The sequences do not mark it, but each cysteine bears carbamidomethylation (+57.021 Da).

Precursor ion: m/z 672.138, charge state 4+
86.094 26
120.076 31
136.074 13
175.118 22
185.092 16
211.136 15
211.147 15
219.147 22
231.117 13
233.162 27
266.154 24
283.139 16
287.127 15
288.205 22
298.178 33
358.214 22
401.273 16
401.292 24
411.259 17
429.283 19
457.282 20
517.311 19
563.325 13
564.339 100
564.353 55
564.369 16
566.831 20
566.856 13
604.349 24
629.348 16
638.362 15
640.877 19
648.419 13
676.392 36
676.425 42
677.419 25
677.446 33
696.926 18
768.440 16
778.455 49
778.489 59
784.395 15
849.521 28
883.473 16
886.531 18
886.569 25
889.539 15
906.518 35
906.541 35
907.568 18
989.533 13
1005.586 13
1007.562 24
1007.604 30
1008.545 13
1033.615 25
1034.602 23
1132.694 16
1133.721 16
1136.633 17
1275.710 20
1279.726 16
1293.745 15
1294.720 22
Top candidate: KHPSLIPLFVFIGTGATGATLYLLR
Probability correct: 99%
Also possible: n/a
PTMs: none; Formula: C129H205N31O31; Calculated mass: 2684.5418 Da; Bond coverage: 15 of 24; From protein: Cytochrome c oxidase subunit NDUFA4 (NDUFA4, O00483); Location: 11-35; Organism: Homo sapiens; Measured neutral mass: 2684.523 Da; Order taken from the database: K1-L5, P7-L8, F11-I12, G13-A16
Peak assignments: 86.094 is imm(L/I), 136.074 is imm(Y), 175.118 is y1+, 288.205 is y2+, 298.178 is int(PSL), 358.214 is int(PLF), 401.292 is y3+, 457.282 is int(PLFV), 517.311 is b9++, 563.325 is b5+, 564.353 is y4+, 566.856 is b10++, 604.349 is int(PLFVF), 638.362 is y13-H2O++, 648.419 is a6+, 676.425 is b6+, 677.446 is y5+, 696.926 is b12++, 768.440 is y15-H2O++, 778.489 is y6+, 849.521 is y7+, 886.569 is b8+, 906.541 is y8+, 1005.586 is y19++, 1007.604 is y9+, 1033.615 is b9+, 1132.694 is b10+, 1275.710 is y13-H2O+, 1293.745 is y13+

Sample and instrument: The sample material stems from Homo sapiens. For digestion, trypsin was used. The mass spectrometer was TripleTOF 5600.